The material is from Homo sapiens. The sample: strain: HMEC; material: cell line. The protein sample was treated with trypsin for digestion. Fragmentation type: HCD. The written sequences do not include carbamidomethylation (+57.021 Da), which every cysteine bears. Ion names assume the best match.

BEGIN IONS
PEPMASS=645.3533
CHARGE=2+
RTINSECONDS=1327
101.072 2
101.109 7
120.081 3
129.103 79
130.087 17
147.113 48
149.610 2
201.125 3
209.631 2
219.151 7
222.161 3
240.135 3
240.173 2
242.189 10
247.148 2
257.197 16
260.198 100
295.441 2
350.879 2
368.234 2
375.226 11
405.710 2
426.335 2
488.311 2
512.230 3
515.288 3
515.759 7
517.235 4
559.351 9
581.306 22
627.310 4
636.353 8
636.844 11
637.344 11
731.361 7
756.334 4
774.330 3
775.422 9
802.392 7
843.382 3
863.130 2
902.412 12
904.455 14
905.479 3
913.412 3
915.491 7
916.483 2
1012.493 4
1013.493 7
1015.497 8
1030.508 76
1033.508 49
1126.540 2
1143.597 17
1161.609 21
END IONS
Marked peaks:
a1: 101.109
y1-18: 129.103
y1-17: 130.087
y1: 147.113
b2-17: 240.173
y2-18: 242.189
b2: 257.197
y2: 260.198
b3-18: 368.234
y3: 375.226
y4: 488.311
b4: 515.288
b9^2+: 515.759
y5: 559.351
y10^2+: 581.306
prec-18^2+: 636.353
prec-17^2+: 636.844
prec-17^2+ iso1: 637.344
b6: 731.361
y7: 775.422
b7: 802.392
y8: 904.455
b8: 915.491
b9-18: 1012.493
b9-17: 1013.493
y9-18: 1015.497
b9: 1030.508
y9: 1033.508
b10: 1143.597
y10: 1161.609
Rank 1: KKEESEALDIK
Match confidence: 99%
Close rivals: none
PTMs: none
Molecular formula: C55H96N14O21
Calculated monoisotopic mass: 1288.6874 Da
Error: +3.6 ppm
Explained intensity: 88%
Bonds covered: 9 of 10
Taxon: Homo sapiens
Measured neutral mass: 1288.692 Da
Order not fixed by the main ion series: S5-E6